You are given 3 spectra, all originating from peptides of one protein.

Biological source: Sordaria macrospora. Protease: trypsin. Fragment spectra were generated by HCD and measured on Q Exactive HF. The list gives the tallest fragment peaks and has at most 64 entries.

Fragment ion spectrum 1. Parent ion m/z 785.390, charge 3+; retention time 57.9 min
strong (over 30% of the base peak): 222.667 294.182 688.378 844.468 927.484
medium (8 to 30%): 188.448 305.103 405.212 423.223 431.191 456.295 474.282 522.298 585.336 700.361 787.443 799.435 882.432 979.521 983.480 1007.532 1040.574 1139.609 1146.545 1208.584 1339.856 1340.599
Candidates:
1. RVAFVDVGYSNYTC[Carbamidomethyl]SIVEFK, confident, 99%
Interpreted peaks: 294.182 [y2+], 405.212 [y3-H2O+], 423.223 [y3+], 474.282 [b4+], 522.298 [y4+], 688.378 [b6+], 787.443 [b7+], 844.468 [b8+], 882.432 [y7+], 983.480 [y8+], 1007.532 [b9+], 1146.545 [y9+]

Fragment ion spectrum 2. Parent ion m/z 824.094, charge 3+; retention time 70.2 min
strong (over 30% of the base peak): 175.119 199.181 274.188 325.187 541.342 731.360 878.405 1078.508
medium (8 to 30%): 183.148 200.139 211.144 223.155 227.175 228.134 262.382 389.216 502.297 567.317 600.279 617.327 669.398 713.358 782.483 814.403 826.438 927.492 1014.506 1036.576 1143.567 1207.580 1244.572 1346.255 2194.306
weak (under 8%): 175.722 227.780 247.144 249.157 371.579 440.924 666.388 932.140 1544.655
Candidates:
1. ILSANQQAPLNIESLM[Oxidation]NDIDVR, confident, 99%
Interpreted peaks: 175.119 [y1+], 183.148 [internal PL-CO], 199.181 [a2+], 200.139 [internal LN-CO], 211.144 [internal PL], 227.175 [b2+], 228.134 [internal LN], 274.188 [y2+], 325.187 [internal PLN], 389.216 [y3+], 502.297 [y4+], 567.317 [internal PLNIE], 617.327 [y5+], 713.358 [y6-H2O+], 731.360 [y6+], 814.403 [y14-NH3++], 826.438 [b8+], 878.405 [y7+], 927.492 [y8-CH4SO+], 1036.576 [b10+], 1078.508 [y9+], 1143.567 [y10-CH4SO+], 1207.580 [y10+]

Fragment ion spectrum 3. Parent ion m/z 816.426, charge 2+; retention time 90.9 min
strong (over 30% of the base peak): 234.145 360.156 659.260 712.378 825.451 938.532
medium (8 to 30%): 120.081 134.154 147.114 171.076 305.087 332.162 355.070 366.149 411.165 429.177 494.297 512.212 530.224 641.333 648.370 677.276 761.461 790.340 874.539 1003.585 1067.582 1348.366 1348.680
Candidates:
1. QFTSTELIAM[Oxidation]FLSK, confident, 99%
Interpreted peaks: 120.081 [F immonium], 147.114 [y1+], 234.145 [y2+], 332.162 [internal IAM[Oxidation]], 360.156 [b3-NH3+], 366.149 [internal AM[Oxidation]F], 494.297 [y4+], 641.333 [y5+], 648.370 [y6-CH4SO+], 677.276 [b6-NH3+], 712.378 [y6+], 825.451 [y7+], 874.539 [y8-CH4SO+], 938.532 [y8+], 1003.585 [y9-CH4SO+], 1067.582 [y9+]

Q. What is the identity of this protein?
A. Heat shock protein Hsp88 (SMACR_01721, A0A8S8ZYJ1).

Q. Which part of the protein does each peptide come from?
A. QFTSTELIAMFLSK (110-123), RVAFVDVGYSNYTCSIVEFK (196-215), ILSANQQAPLNIESLMNDIDVR (275-296).

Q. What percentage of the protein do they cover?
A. 8% coverage, from 56 of 707 residues.